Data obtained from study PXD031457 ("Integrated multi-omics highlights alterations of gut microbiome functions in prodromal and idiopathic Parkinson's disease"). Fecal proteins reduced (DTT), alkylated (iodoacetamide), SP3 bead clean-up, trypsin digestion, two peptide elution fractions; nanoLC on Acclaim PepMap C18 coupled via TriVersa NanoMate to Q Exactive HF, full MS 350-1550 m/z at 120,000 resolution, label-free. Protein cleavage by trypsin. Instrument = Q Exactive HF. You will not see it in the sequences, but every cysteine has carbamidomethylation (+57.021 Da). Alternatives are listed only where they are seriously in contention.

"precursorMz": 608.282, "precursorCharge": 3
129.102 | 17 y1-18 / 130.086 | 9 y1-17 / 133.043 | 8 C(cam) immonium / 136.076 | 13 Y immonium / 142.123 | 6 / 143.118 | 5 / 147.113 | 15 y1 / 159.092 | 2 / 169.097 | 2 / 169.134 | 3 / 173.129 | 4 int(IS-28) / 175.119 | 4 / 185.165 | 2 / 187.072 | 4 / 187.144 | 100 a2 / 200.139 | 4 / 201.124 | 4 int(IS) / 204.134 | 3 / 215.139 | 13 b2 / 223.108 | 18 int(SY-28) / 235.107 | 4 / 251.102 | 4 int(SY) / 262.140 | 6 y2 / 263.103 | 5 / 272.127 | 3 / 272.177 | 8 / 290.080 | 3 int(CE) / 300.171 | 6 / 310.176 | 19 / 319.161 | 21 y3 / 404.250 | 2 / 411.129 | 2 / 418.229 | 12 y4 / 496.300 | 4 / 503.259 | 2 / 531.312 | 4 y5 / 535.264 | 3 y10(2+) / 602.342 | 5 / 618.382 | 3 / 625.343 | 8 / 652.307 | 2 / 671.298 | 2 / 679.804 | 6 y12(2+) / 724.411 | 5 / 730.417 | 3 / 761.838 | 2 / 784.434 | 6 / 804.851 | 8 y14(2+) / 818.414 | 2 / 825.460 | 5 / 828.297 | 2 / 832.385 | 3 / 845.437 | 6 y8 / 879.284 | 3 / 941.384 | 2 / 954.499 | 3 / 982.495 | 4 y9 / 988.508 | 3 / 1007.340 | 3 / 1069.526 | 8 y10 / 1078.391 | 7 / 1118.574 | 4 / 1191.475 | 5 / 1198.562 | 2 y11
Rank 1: TISYCESHDQALVGDK
Certainty: 99%
PTMs: only the fixed ones | Theoretical neutral mass: 1821.8203 Da | Precursor neutral mass: 1821.824 Da | Residues whose order the peaks leave open: T1-I2, S3-Y4, D9-A11